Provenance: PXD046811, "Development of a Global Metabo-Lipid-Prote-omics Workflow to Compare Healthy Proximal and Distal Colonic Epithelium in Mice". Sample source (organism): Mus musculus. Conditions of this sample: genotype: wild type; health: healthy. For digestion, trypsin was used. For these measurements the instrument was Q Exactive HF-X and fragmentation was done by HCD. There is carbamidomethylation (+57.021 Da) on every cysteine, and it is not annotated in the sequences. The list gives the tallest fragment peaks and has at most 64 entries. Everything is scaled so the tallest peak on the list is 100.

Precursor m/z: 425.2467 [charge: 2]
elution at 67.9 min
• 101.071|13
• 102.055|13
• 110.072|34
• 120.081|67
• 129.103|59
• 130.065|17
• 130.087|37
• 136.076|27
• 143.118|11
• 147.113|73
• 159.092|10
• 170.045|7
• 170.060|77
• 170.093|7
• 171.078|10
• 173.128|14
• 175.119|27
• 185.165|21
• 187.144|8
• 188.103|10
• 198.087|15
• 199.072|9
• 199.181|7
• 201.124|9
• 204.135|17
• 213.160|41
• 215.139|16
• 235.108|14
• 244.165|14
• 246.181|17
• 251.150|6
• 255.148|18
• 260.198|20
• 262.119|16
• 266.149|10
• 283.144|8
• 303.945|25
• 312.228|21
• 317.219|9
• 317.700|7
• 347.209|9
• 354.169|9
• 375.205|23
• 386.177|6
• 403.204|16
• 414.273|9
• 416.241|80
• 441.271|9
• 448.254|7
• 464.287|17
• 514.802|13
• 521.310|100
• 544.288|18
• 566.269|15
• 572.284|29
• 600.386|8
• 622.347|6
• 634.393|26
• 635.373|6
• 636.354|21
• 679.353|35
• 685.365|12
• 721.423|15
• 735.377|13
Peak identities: y1 +K = 147.113; y2 +L = 260.198; y4 +GF = 464.287; y5 +G = 521.310; y6 +L = 634.393; y6 2+ = 317.700; y7 +S = 721.423; y1-H2O = 129.103; y1-NH3 = 130.087; b2-H2O = 198.087; b2-NH3 = 199.072; b6-H2O = 572.284; b7-H2O = 685.365; a1 = 101.071; a2 = 188.103; p-H2O 2+ = 416.241; internal GGF = 262.119; internal LGGF = 375.205; Imm-F = 120.081
Rank 1: QSLGGFLK
Assignment confidence: firm, 99%
Chemical formula: C39H64N10O11
Theoretical neutral mass: 848.4756 Da
Mass error: +3.8 ppm
Explained intensity: 47%
Bond coverage: 6 of 7
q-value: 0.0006
Taxon: Mus musculus